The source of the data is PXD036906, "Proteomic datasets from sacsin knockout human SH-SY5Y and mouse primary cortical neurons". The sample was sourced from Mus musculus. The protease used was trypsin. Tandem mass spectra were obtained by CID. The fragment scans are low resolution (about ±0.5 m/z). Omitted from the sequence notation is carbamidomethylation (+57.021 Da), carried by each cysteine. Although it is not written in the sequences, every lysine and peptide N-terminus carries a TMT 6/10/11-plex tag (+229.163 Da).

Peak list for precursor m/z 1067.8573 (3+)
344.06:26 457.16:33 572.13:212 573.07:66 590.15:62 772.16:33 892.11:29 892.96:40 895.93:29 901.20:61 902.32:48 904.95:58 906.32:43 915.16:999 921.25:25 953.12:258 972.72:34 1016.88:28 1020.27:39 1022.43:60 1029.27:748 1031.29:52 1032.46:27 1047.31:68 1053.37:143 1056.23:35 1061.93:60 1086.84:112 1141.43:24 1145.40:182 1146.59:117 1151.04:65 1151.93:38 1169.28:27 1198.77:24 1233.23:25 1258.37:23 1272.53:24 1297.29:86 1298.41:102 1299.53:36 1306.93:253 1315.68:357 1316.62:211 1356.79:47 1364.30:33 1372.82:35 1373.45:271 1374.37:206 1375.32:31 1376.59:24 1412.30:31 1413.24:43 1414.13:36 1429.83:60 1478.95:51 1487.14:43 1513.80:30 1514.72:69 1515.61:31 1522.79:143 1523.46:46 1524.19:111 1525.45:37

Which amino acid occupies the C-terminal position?
That is arginine (R).

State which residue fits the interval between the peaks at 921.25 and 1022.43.
They sit 101.18 apart, and that matches threonine (T) (residue mass 101.05).

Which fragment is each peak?
590.15 = y(5); 921.25 = y(8); 1022.43 = y(9); 915.16 = y(15)^2; 1029.27 = y(17)^2; 1086.84 = y(18)^2; 1151.04 = y(19)^2; 1315.68 = y(22)^2; 344.06 = b(1); 457.16 = b(2); 572.13 = b(3); 772.16 = b(5); 901.20 = b(6); 1145.40 = b(8); 1258.37 = b(9); 1373.45 = b(10); 953.12 = b(14)^2; 1016.88 = b(15)^2; 1413.24 = b(22)^2; 1298.41 = b(20)-NH3^2; 1297.29 = y(11) or b(20)-H2O^2; 1146.59 = b(8) isotope; 1374.37 = b(10) isotope

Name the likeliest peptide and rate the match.
NLDSLEEDLDFLRDQFTTTEVNMAR (confidence 0.99)

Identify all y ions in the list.
y5, y8, y9, y15, y17, y18, y19 and y22.

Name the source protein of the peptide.
Prefoldin subunit 3 (Vbp1, P61759), residues 153 to 177.

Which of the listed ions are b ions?
b1, b2, b3, b5, b6, b8, b9, b10, b14, b15 and b22.